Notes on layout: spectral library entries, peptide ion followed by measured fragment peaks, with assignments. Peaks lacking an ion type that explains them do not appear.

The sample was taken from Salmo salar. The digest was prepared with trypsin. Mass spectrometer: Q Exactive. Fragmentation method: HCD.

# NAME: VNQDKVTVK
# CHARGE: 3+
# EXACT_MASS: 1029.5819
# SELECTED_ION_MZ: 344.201
#Peak m/z,height,ion
129.1022,77,y1-H2O
130.0863,53,y1-NH3
147.1127,100,y1
197.0925,9,b2-NH3
214.1176,6,b2
243.1089,15,int NQ
246.1808,17,y2
287.6997,6,y5²⁺
347.2280,29,y3
358.1350,7,int NQD
400.2366,24,y7-H2O²⁺
400.7326,32,y7-NH3²⁺
409.2442,11,y7²⁺
428.2871,7,y4-H2O
446.2978,22,y4
457.7521,26,y8-NH3²⁺
466.2632,21,y8²⁺
574.3871,9,y5
689.4206,29,y6
800.4509,7,y7-NH3
Confidence in the match: very strong